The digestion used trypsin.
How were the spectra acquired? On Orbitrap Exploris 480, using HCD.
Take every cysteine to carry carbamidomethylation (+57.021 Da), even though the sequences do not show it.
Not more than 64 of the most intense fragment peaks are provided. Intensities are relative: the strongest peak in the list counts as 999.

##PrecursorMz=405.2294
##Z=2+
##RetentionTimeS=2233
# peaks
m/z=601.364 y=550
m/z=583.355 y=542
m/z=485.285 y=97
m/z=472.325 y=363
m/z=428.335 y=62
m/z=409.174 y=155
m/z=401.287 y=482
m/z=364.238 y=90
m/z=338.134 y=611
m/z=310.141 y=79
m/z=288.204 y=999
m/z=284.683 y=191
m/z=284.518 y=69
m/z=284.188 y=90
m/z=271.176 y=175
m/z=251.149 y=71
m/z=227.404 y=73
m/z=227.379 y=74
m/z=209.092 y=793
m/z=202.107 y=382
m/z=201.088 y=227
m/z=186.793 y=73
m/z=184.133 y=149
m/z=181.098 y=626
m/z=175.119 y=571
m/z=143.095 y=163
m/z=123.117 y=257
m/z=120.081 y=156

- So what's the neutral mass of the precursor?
  From (m/z − 1.00728) × 2 we get 808.444 Da.

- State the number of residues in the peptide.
  Number of residues: 7.

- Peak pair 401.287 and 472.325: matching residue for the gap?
  The residue matching the gap of 71.038 is alanine (A), residue mass 71.037.

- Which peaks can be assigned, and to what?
  175.12	y1
288.20	y2
401.29	y3
472.33	y4
601.36	y5
209.09	b2
338.13	b3
409.17	b4
271.18	y2-NH3
583.36	y5-H2O
181.10	a2
310.14	a3
201.09	internal EA

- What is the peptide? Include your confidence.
  #1 [-17.0265]-QPEAILR, very high, 99%

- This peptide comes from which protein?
  Bifunctional uridylyltransferase/uridylyl-removing enzyme (glnD, Q8X8Y6, Escherichia coli), residues 372 to 378.

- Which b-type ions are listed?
  b2, b3 and b4.

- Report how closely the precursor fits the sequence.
  The expected m/z is 405.2294, making the error -0.1 ppm.